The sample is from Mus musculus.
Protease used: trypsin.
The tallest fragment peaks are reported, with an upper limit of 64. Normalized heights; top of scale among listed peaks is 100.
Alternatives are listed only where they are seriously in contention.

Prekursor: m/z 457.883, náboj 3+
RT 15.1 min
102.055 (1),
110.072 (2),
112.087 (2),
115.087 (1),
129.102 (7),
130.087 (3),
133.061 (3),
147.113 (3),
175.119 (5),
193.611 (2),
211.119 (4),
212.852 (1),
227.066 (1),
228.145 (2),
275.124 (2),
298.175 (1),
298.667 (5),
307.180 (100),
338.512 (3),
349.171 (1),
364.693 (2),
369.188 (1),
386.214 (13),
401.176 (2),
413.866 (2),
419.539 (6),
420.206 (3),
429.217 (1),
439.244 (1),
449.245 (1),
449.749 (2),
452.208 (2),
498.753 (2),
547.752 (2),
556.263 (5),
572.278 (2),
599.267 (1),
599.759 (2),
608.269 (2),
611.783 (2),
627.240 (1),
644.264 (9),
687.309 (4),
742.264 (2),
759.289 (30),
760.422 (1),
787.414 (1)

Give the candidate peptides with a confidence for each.
DQDREDARPNR - 0.99

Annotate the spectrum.
m/z 102.055: immonium E
m/z 112.087: immonium R-NH3
m/z 175.119: y1
m/z 193.611: y3^2
m/z 227.066: b2-NH3
m/z 228.145: AR internal
m/z 298.667: y5-NH3^2
m/z 307.180: y5^2
m/z 338.512: y8^3
m/z 364.693: y6^2
m/z 369.188: y3-NH3
m/z 386.214: y3
m/z 401.176: DRE internal
m/z 419.539: y10^3
m/z 420.206: y7-H2O^2
m/z 429.217: y7^2
m/z 439.244: ARPN internal
m/z 452.208: precursor-NH3^3
m/z 498.753: y8-NH3^2
m/z 556.263: y9-NH3^2
m/z 599.267: b10^2
m/z 627.240: b5-NH3
m/z 644.264: b5
m/z 742.264: b6-NH3
m/z 759.289: b6